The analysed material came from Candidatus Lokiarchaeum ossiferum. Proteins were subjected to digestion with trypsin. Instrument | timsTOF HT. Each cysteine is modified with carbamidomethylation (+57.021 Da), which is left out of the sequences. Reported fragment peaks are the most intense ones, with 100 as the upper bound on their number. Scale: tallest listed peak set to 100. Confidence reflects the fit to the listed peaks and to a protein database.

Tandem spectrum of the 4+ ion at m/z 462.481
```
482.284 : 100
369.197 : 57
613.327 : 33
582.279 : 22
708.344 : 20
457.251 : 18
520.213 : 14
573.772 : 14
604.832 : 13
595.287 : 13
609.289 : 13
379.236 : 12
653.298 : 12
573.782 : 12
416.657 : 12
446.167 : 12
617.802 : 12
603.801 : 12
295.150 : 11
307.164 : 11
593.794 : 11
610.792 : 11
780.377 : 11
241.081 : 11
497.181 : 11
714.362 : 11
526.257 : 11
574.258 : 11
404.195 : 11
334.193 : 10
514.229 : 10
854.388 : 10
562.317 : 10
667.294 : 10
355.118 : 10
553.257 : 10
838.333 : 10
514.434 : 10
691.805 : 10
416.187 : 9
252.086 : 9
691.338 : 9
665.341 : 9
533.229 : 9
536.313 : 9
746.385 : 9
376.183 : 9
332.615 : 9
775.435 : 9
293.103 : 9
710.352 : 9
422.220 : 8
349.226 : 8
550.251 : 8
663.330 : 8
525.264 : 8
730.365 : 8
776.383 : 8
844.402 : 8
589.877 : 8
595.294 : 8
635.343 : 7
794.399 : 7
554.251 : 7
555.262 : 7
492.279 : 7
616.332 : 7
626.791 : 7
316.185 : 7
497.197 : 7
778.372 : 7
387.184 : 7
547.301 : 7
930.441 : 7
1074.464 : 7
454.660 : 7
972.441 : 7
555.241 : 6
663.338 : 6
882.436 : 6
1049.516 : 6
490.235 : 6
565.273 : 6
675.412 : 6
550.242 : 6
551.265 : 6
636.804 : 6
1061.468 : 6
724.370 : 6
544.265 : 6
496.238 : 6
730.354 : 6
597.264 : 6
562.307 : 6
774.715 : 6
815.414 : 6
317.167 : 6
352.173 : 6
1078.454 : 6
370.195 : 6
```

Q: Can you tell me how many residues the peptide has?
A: 15 residues in total.

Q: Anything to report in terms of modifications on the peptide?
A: Modifications to report: none.

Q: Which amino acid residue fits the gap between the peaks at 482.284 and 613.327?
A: Observed difference: 131.043. Matching residue: methionine (M). Residue mass: 131.040.

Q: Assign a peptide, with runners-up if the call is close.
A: KYEELKEENAMLGHR - 99%

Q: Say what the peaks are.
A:
| m/z | ion |
|---|---|
| 295.150 | y2-NH3 |
| 307.164 | y5++ |
| 352.173 | y3-NH3 |
| 369.197 | y3 |
| 482.284 | y4 |
| 525.264 | b8++ |
| 533.229 | b4-NH3 |
| 550.251 | b4 |
| 573.772 | b9-NH3++ |
| 582.279 | b9++ |
| 609.289 | b10-NH3++ |
| 613.327 | y5 |
| 617.802 | b10++ |
| 635.343 | a5 |
| 663.338 | b5 |
| 778.372 | y13++ |
| 1049.516 | b8 |

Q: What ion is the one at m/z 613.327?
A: The peak at m/z 613.327 belongs to y5, i.e. the last 5 residues (MLGHR), charge 1+.

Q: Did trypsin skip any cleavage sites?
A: The count is 2, after K1 and K6.